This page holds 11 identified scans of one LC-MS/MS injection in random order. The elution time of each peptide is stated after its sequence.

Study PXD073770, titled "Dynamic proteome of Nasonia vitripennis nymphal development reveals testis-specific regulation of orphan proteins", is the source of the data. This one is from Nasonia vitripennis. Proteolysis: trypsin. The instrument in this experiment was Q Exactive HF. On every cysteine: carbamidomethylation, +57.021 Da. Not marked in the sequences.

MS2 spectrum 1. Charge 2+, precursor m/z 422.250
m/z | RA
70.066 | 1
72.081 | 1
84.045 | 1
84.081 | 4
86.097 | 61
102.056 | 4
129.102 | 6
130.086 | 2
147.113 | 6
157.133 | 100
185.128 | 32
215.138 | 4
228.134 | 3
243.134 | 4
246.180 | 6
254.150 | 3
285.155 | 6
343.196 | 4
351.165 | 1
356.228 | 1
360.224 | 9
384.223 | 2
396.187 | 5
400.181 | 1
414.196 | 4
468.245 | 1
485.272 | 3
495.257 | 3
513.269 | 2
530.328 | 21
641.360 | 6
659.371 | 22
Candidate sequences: {"ALEGINVK": 0.99}
Peaks accounted for: 147.113 (y1), 246.180 (y2), 360.224 (y3), 530.328 (y5), 659.371 (y6), 185.128 (b2), 129.102 (y1-H2O), 130.086 (y1-NH3), 343.196 (y3-NH3), 641.360 (y6-H2O), 157.133 (a2), 215.138 (internal LE-CO), 228.134 (internal IN), 243.134 (internal LE), 285.155 (internal GIN), 384.223 (internal GINV), 414.196 (internal EGIN), 72.081 (imm. V), 84.045 (imm. E-H2O), 84.081 (imm. K-NH3), 86.097 (imm. L/I), 102.056 (imm. E)
RT: 34.9 min

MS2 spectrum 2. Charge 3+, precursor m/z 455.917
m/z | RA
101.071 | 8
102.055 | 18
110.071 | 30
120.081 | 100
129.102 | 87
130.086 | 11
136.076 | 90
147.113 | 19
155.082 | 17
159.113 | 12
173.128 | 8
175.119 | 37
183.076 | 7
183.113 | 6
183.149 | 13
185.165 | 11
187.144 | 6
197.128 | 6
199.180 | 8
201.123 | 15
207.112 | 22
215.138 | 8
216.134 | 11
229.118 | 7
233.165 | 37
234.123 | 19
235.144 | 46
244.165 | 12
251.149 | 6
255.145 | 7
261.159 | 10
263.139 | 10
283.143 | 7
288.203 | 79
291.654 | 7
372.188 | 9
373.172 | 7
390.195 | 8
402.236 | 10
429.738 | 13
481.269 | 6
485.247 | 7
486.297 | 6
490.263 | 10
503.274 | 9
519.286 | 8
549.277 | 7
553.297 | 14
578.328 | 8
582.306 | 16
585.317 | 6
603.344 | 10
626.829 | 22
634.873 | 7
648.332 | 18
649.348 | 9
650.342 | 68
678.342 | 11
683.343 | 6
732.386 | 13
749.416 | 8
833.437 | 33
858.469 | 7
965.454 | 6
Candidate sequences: {"IFGSKTEISDIR": 0.99}
Peaks accounted for: 175.119 (y1), 288.203 (y2), 490.263 (y4), 603.344 (y5), 732.386 (y6), 833.437 (y7), 481.269 (y8²⁺), 553.297 (y10²⁺), 626.829 (y11²⁺), 261.159 (b2), 858.469 (b8-H2O), 429.738 (b8-H2O²⁺), 233.165 (a2), 102.055 (imm. E), 120.081 (imm. F)
RT: 42.4 min

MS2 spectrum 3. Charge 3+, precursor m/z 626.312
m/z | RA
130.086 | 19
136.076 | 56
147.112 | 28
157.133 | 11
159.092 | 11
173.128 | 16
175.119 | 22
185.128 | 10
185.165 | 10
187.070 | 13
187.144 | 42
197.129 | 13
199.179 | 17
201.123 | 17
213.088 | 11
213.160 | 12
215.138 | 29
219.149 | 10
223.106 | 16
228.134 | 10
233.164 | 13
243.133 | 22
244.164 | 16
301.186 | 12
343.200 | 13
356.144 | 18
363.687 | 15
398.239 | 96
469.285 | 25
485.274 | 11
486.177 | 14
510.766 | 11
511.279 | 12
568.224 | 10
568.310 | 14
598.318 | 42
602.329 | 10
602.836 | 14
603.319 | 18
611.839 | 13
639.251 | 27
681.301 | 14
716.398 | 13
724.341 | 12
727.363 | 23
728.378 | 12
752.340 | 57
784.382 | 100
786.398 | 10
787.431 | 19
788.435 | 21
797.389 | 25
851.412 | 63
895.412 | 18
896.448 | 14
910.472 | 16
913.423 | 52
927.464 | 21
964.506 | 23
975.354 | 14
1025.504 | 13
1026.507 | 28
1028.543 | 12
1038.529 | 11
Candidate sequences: {"APDPEEIVLEGEEAPGPK": 0.99}
Peaks accounted for: 147.112 (y1), 244.164 (y2), 301.186 (y3), 398.239 (y4), 598.318 (y6), 727.363 (y7), 784.382 (y8), 913.423 (y9), 1026.507 (y10), 752.340 (b7), 851.412 (b8), 130.086 (y1-NH3), 895.412 (y9-H2O), 185.165 (internal IV-CO), 187.070 (internal EG), 213.088 (internal PD), 213.160 (internal IV), 215.138 (internal EI-CO), 243.133 (internal EI), 356.144 (internal PEE), 568.224 (internal PDPEE)
RT: 69.4 min

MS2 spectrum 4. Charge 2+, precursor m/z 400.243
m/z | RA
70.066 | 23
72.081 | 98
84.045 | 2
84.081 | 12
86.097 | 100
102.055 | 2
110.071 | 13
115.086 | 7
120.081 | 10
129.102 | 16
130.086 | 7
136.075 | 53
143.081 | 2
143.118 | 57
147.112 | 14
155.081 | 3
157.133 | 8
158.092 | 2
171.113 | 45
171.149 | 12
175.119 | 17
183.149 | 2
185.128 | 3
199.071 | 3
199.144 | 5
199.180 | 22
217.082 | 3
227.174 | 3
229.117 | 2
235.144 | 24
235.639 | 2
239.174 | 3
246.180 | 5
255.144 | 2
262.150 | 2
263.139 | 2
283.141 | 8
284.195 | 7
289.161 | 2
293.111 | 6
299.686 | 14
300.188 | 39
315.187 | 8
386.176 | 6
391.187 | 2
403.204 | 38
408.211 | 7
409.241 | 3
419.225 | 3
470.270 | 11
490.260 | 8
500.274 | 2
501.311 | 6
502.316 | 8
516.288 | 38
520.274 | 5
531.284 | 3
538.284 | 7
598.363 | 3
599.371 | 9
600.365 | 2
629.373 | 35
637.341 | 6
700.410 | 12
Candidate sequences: {"VALINNR": 0.98}
Peaks accounted for: 175.119 (y1), 289.161 (y2), 403.204 (y3), 516.288 (y4), 629.373 (y5), 315.187 (y5²⁺), 700.410 (y6), 171.113 (b2), 284.195 (b3), 158.092 (y1-NH3), 386.176 (y3-NH3), 143.118 (a2), 157.133 (internal AL-CO), 185.128 (internal AL), 199.180 (internal LI-CO), 227.174 (internal LI), 72.081 (imm. V), 86.097 (imm. L/I)
RT: 27.1 min

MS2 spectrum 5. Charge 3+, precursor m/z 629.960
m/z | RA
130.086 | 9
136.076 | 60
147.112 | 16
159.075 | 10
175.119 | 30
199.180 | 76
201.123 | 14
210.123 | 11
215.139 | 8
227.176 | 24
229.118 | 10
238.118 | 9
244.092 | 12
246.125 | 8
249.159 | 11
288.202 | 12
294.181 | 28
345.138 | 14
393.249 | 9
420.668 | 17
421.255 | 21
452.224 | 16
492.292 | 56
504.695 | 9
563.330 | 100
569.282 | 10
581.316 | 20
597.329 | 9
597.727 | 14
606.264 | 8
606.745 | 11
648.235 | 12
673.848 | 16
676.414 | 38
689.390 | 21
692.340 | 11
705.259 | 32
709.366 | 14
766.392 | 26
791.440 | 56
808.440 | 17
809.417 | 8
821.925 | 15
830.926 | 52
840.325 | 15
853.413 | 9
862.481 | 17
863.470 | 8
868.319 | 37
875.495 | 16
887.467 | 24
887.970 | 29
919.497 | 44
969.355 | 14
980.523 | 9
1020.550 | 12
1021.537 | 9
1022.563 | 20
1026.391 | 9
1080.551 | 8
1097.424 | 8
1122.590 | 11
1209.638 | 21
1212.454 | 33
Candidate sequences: {"SDRCEGYTGADLAAFVR": 0.99}
Peaks accounted for: 175.119 (y1), 421.255 (y3), 492.292 (y4), 563.330 (y5), 676.414 (y6), 791.440 (y7), 862.481 (y8), 919.497 (y9), 1020.550 (y10), 648.235 (b5), 705.259 (b6), 868.319 (b7), 1026.391 (b9), 1097.424 (b10), 1212.454 (b11), 504.695 (b9-H2O²⁺), 597.727 (b11-H2O²⁺), 840.325 (a7), 159.075 (internal TG), 201.123 (internal DL-CO), 229.118 (internal DL), 244.092 (internal GAD), 345.138 (internal TGAD), 136.076 (imm. Y)
Likely interfering peptide: ILGSGLHSSQVVQGMVFK/3 at m/z 629.68, with 147.112 (y1), 227.176 (b2), 294.181 (y2), 393.249 (y3), 709.366 (y6), 808.440 (y7), 1122.590 (y10)
RT: 62.3 min

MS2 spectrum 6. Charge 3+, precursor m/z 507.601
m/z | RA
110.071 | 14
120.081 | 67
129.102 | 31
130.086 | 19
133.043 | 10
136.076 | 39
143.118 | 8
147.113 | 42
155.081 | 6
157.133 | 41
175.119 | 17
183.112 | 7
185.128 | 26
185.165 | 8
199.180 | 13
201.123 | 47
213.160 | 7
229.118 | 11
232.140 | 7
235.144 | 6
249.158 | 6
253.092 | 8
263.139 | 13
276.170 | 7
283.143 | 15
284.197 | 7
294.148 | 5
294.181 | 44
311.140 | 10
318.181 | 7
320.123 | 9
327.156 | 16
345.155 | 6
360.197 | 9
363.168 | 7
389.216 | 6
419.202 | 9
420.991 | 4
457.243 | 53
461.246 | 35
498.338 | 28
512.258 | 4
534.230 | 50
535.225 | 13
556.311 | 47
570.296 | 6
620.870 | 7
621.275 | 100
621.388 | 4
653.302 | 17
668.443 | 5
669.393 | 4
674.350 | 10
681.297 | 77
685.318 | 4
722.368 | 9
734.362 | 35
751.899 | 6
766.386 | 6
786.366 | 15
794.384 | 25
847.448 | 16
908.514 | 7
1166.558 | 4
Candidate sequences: {"ALVADGFLICTQGR": 0.99}
Peaks accounted for: 175.119 (y1), 232.140 (y2), 360.197 (y3), 461.246 (y4), 621.275 (y5), 311.140 (y5²⁺), 734.362 (y6), 847.448 (y7), 1166.558 (y10), 185.128 (b2), 284.197 (b3), 674.350 (b7), 157.133 (a2), 318.181 (internal GFL), 320.123 (internal DGF), 120.081 (imm. F), 133.043 (imm. C(cam))
RT: 75.2 min

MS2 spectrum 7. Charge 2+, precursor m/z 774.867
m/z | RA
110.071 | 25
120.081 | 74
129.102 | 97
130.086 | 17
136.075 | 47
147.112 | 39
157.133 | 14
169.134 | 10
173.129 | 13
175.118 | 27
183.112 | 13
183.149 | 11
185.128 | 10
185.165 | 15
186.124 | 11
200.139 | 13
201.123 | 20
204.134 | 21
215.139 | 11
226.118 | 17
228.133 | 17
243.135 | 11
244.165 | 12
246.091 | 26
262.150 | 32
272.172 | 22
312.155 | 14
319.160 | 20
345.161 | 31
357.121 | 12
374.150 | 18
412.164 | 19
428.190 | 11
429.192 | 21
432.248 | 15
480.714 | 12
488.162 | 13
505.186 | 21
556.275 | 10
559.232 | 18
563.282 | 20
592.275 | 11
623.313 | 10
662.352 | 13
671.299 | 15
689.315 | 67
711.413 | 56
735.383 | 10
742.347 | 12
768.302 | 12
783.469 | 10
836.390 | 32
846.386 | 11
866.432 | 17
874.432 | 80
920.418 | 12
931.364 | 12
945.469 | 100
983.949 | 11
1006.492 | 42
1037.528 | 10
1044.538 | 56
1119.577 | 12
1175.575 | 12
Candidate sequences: {"AGMNMVAPDVMIDGK": 0.99}
Peaks accounted for: 147.112 (y1), 204.134 (y2), 319.160 (y3), 432.248 (y4), 563.282 (y5), 662.352 (y6), 874.432 (y8), 945.469 (y9), 1044.538 (y10), 1175.575 (y11), 374.150 (b4), 505.186 (b5), 129.102 (y1-H2O), 130.086 (y1-NH3), 186.124 (y2-H2O), 357.121 (b4-NH3), 488.162 (b5-NH3), 312.155 (internal PDV), 345.161 (internal NMV), 556.275 (internal PDVMI)
Likely interfering peptide: SCDKQNINLEIGIFPGGTDSR/3 at m/z 774.38, with 175.118 (y1), 262.150 (y2), 689.315 (y7), 836.390 (y8), 1006.492 (y10), 1119.577 (y11)
RT: 69.0 min

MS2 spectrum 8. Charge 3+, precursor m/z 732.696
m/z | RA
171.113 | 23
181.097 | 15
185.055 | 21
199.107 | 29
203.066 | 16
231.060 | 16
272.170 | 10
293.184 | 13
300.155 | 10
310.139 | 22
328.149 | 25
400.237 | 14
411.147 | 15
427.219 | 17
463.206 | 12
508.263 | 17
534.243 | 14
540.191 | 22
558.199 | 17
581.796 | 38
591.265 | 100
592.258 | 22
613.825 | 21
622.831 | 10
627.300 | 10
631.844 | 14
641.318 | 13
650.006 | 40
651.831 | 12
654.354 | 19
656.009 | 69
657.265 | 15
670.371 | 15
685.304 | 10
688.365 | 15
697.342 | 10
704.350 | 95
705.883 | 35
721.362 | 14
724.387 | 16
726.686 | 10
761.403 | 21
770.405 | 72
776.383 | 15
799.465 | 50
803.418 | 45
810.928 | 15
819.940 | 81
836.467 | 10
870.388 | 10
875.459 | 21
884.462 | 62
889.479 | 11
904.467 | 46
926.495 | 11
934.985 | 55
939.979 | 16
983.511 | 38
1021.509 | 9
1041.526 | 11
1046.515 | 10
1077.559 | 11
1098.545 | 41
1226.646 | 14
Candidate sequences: {"DDPTEVEALKGHTVIGAACGR": 0.99}
Peaks accounted for: 463.206 (y4), 534.243 (y5), 591.265 (y6), 704.350 (y7), 803.418 (y8), 904.467 (y9), 1041.526 (y10), 1226.646 (y12), 613.825 (y12²⁺), 670.371 (y13²⁺), 705.883 (y14²⁺), 770.405 (y15²⁺), 819.940 (y16²⁺), 884.462 (y17²⁺), 934.985 (y18²⁺), 983.511 (y19²⁺), 656.009 (y19³⁺), 231.060 (b2), 558.199 (b5), 657.265 (b6), 761.403 (y15-H2O²⁺), 810.928 (y16-H2O²⁺), 875.459 (y17-H2O²⁺), 411.147 (b4-H2O), 540.191 (b5-H2O), 203.066 (a2), 726.686 (precursor-H2O³⁺), 1098.545 (precursor²⁺), 171.113 (internal IG), 181.097 (internal PT-H2O), 199.107 (internal PT), 300.155 (internal VEA), 310.139 (internal PTE-H2O), 328.149 (internal PTE), 427.219 (internal PTEV), 627.300 (internal PTEVEA)
Likely interfering peptide: NSHQFAGQSYDYPSVQQLK/3 at m/z 733.02, with 685.304 (b6), 799.465 (y7), 870.388 (b8), 1077.559 (y9)
RT: 48.7 min

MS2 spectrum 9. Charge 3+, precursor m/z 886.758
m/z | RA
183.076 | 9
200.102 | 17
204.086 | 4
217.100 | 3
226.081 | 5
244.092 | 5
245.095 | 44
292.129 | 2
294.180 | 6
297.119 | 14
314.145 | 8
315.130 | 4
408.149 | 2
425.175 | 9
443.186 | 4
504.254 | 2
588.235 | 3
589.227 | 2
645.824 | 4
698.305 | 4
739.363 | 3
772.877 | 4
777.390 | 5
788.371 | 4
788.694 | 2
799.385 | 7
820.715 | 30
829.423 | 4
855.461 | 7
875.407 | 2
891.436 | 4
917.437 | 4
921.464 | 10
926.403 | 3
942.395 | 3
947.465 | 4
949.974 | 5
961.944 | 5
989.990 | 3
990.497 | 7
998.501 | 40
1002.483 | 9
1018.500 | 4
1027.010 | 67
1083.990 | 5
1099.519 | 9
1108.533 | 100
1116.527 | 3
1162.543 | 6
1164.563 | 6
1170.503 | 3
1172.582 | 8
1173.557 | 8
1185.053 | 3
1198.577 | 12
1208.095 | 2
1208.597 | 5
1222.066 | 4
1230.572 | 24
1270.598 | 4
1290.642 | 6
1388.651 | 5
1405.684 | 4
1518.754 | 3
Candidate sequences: {"ENAQYGPGPSLRPQSEGSWIQGGSR": 0.99}
Peaks accounted for: 504.254 (y5), 947.465 (y9), 1388.651 (y13), 772.877 (y14²⁺), 829.423 (y15²⁺), 921.464 (y17²⁺), 949.974 (y18²⁺), 998.501 (y19²⁺), 1027.010 (y20²⁺), 1108.533 (y21²⁺), 1172.582 (y22²⁺), 1208.095 (y23²⁺), 244.092 (b2), 315.130 (b3), 443.186 (b4), 1270.598 (b12), 989.990 (y19-NH3²⁺), 1018.500 (y20-NH3²⁺), 226.081 (b2-H2O), 297.119 (b3-H2O), 425.175 (b4-H2O), 588.235 (b5-H2O), 589.227 (b5-NH3), 739.363 (b14-H2O²⁺), 292.129 (internal QY), 314.145 (internal NAQ), 1208.597 (y23²⁺ isotope)
Likely interfering peptide: AQPM[Oxidation]PDGLAEDIDKGDVNPRDDFK/3 at m/z 887.08, with 200.102 (b2), 294.180 (y2), 777.390 (y6), 990.497 (y8), 1162.543 (y10), 1290.642 (y11), 1518.754 (y13)
RT: 53.6 min

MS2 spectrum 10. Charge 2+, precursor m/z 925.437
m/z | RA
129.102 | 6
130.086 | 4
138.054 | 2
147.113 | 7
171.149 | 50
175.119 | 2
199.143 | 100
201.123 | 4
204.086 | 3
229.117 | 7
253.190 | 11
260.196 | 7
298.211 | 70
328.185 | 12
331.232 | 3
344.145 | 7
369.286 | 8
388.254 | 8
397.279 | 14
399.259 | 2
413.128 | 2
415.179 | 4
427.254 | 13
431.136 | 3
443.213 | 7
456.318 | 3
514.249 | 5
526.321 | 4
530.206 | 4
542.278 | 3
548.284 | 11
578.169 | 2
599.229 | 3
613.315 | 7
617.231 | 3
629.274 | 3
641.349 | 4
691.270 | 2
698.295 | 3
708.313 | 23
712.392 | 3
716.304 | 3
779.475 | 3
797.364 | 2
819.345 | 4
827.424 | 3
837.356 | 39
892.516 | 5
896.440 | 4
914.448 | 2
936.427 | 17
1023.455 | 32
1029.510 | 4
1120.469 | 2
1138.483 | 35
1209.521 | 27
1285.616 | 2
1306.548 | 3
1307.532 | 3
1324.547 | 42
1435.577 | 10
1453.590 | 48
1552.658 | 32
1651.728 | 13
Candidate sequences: {"VVVVEDADSVECCGALK": 0.99}
Peaks accounted for: 147.113 (y1), 260.196 (y2), 331.232 (y3), 388.254 (y4), 548.284 (y5), 708.313 (y6), 837.356 (y7), 936.427 (y8), 1023.455 (y9), 1138.483 (y10), 1209.521 (y11), 1324.547 (y12), 1453.590 (y13), 1552.658 (y14), 1651.728 (y15), 199.143 (b2), 298.211 (b3), 397.279 (b4), 526.321 (b5), 641.349 (b6), 712.392 (b7), 914.448 (b9), 129.102 (y1-H2O), 130.086 (y1-NH3), 819.345 (y7-H2O), 1120.469 (y10-H2O), 1435.577 (y13-H2O), 896.440 (b9-H2O), 171.149 (a2), 369.286 (a4), 201.123 (internal VE-CO), 229.117 (internal VE), 328.185 (internal VVE), 344.145 (internal VED), 415.179 (internal VEDA), 427.254 (internal VVVE), 431.136 (internal EDAD), 443.213 (internal VVED)
RT: 54.6 min

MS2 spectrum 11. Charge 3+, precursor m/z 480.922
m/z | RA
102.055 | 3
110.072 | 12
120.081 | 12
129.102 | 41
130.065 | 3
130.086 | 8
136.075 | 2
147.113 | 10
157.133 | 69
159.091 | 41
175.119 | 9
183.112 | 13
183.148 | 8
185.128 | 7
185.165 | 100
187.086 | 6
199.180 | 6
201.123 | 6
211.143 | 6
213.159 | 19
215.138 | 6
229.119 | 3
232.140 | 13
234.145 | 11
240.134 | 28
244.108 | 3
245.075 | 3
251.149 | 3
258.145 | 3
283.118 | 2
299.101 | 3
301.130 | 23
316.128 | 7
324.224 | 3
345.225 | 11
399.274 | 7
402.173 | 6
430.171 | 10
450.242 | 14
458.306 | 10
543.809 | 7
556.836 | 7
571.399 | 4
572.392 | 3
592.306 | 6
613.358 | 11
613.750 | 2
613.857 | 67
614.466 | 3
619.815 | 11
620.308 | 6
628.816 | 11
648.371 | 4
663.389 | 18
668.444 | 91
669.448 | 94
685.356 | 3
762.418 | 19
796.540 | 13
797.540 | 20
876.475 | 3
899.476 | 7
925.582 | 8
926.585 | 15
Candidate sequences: {"AIEDIHGLMNLSK": 0.99}
Peaks accounted for: 147.113 (y1), 234.145 (y2), 592.306 (y5), 762.418 (y7), 899.476 (y8), 450.242 (y8²⁺), 628.816 (y11²⁺), 685.356 (y12²⁺), 185.128 (b2), 129.102 (y1-H2O), 130.086 (y1-NH3), 619.815 (y11-H2O²⁺), 620.308 (y11-NH3²⁺), 157.133 (a2), 102.055 (imm. E), 110.072 (imm. H)
Likely interfering peptide: LVGGWEKPIIIGR/3 at m/z 479.96, with 175.119 (y1), 213.159 (b2), 232.140 (y2), 345.225 (y3), 458.306 (y4), 668.444 (y6), 796.540 (y7), 925.582 (y8)
RT: 60.6 min